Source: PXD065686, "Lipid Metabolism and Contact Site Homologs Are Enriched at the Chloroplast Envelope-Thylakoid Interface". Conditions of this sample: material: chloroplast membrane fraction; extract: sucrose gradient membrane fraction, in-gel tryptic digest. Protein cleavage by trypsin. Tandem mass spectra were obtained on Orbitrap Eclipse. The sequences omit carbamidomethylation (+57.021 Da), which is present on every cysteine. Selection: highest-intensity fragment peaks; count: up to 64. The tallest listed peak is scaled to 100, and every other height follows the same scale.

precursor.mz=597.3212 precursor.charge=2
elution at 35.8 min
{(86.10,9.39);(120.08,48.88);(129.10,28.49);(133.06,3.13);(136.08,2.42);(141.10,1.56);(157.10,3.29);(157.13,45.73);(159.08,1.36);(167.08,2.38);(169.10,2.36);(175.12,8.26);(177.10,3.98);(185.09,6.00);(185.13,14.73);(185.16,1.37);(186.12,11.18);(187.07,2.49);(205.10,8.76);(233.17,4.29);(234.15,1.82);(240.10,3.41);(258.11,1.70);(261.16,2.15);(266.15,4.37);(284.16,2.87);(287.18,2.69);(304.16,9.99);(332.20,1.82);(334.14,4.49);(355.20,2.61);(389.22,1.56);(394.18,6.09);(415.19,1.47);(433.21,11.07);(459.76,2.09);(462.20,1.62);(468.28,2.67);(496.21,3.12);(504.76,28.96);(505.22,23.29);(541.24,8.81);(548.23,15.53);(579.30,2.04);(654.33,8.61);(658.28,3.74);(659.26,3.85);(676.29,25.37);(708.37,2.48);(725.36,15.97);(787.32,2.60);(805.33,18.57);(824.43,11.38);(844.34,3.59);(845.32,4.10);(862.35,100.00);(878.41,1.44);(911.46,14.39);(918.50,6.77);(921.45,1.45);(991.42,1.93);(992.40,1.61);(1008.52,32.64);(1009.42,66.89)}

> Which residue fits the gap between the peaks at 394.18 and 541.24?
gap=147.06; residue=phenylalanine (F); residue mass=147.07

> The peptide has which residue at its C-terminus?
K, that is, lysine.

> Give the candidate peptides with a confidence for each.
1. GKPSVALFCSK (0.99)

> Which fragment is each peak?
Imm-L/I 86.10; Imm-F 120.08; y1-H2O 129.10; b2-NH3 169.10; b2 186.12; y2 234.15; b3-NH3 266.15; PSV internal 284.16; ALF internal 332.20; PSVA internal 355.20; y3 394.18; PSVAL internal 468.28; y9++ 504.76; y4 541.24; y5 654.33; y6 725.36; y7 824.43; y8 911.46; y9 1008.52

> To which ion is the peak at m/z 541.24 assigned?
Identity of m/z 541.24: y4 - the last 4 residues (FCSK), charge 1+.

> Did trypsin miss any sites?
None were missed.

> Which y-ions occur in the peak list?
y2, y3, y4, y5, y6, y7, y8 and y9.

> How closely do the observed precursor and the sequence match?
That is an error of +0.3 ppm, since the calculated m/z is 597.3210.